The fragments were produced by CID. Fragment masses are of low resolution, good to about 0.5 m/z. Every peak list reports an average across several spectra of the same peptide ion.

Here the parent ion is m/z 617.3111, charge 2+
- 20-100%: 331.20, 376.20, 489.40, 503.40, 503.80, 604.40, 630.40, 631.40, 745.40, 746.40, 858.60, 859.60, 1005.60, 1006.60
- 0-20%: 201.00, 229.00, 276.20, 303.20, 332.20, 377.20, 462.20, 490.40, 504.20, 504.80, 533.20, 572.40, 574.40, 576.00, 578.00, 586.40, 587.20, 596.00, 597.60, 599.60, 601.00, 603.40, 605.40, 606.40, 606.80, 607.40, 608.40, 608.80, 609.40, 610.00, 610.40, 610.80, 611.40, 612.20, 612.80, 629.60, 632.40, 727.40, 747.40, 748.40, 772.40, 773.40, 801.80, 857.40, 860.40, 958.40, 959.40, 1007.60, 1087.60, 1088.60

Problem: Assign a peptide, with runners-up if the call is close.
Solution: DLFLDPAWEK
Confidence: 99%
Close rivals: none

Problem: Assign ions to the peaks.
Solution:
201.00	a2
229.00	b2
276.20	y2
376.20	b3
377.20	b3 13C
462.20	y3
489.40	b4
490.40	b4 13C
503.40	y8^2+
533.20	y4
586.40	b5-H2O
604.40	b5
605.40	b5 13C
608.40	precursor-H2O^2+
630.40	y5
631.40	y5 13C
727.40	y6-H2O
745.40	y6
746.40	y6 13C
772.40	b7
858.60	y7
859.60	y7 13C
958.40	b8
959.40	b8 13C
1005.60	y8
1006.60	y8 13C
1087.60	b9

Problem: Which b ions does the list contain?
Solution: b2, b3, b4, b5, b7, b8 and b9.

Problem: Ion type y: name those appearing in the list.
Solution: y2, y3, y4, y5, y6, y7 and y8.

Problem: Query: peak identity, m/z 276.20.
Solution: mz=276.20; ion=y2; description=the last 2 residues (EK), charge 1+